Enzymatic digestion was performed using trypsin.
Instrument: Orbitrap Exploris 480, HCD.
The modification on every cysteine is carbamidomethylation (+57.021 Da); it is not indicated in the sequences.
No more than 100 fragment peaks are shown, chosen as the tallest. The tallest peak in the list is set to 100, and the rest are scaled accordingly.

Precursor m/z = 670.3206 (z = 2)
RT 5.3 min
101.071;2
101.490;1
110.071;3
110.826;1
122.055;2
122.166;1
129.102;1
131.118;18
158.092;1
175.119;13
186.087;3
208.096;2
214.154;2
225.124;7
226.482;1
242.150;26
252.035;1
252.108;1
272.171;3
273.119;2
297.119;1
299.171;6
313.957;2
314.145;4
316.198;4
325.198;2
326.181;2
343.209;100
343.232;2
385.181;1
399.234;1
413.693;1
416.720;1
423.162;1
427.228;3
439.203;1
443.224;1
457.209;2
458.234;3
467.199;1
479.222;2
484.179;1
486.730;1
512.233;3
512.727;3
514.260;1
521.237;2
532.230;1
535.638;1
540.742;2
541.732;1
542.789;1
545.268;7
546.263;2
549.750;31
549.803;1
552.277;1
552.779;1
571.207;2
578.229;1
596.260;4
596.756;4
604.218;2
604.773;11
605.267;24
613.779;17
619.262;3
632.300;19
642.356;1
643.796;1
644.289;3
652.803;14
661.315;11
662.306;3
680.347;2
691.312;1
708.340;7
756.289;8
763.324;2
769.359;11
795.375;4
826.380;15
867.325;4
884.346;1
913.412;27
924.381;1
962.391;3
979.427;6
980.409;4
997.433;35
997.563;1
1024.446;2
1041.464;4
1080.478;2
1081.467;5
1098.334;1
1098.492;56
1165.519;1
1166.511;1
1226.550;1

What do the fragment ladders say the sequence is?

For the precursor at m/z 670.3206 in charge state 2+, the neutral mass is 1338.627 Da.

Series: y; read from: C-terminus; start: water plus a proton (19.018):
y1 175.119: +156.101 = R
y3 343.209: +168.090 = tentatively A + P, order unknown
y4 458.234: +115.025 = D
y5 545.268: +87.034 = S
y6 632.300: +87.032 = S
y7 769.359: +137.059 = H
y8 826.380: +57.021 = G
y9 913.412: +87.032 = S
y10 1041.464: +128.052 = Q
y11 1098.492: +57.028 = G
y12 1226.550: +128.058 = Q
The whole peptide (MH+) lies 113.08 above the last y ion, matching L/I

Reading from the N-terminal end, the b series starts at a proton (1.007):
b2 242.150: +241.143 = tentatively L/I + Q, order unknown
b3 299.171: +57.021 = G
b4 427.228: +128.057 = Q
b5 514.260: +87.032 = S
b7 708.340: +194.080 = tentatively G + H, order unknown
b8 795.375: +87.035 = S
b10 997.433: +202.058 = tentatively A + M, or D + S, order unknown
b12 1165.519: +168.086 = tentatively A + P, order unknown
Gap from the last b ion to MH+ - H2O: 156.10 = R

Putting the steps together: LQGQSGHSSD[168.086 Da]R. This is not a full sequence. Any L could be I.

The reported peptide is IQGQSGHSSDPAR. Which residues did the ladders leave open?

Gap 168.086 -> PA (168.090)
Whole peptide: calculated 1338.628 Da, measured 1338.627.

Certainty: 99%
Identified fragments: 175.119 -> y1, 343.209 -> y3, 458.234 -> y4, 545.268 -> y5, 632.300 -> y6, 769.359 -> y7, 385.181 -> y7²⁺, 826.380 -> y8, 413.693 -> y8²⁺, 913.412 -> y9, 457.209 -> y9²⁺, 1041.464 -> y10, 521.237 -> y10²⁺, 1098.492 -> y11, 549.750 -> y11²⁺, 1226.550 -> y12, 613.779 -> y12²⁺, 242.150 -> b2, 299.171 -> b3, 427.228 -> b4, 514.260 -> b5, 708.340 -> b7, 795.375 -> b8, 997.433 -> b10, 1165.519 -> b12, 158.092 -> y1-NH3, 325.198 -> y3-H2O, 326.181 -> y3-NH3, 1024.446 -> y10-NH3, 512.233 -> y10-H2O²⁺, 512.727 -> y10-NH3²⁺, 1080.478 -> y11-H2O, 1081.467 -> y11-NH3, 540.742 -> y11-H2O²⁺, 604.773 -> y12-H2O²⁺, 605.267 -> y12-NH3²⁺, 225.124 -> b2-NH3, 691.312 -> b7-NH3, 979.427 -> b10-H2O, 980.409 -> b10-NH3, 214.154 -> a2, 399.234 -> a4, 680.347 -> a7, 661.315 -> parent-H2O²⁺, 186.087 -> internal-QG, 273.119 -> internal-GQS, 314.145 -> internal-QGQ, 101.071 -> Imm-Q, 110.071 -> Imm-H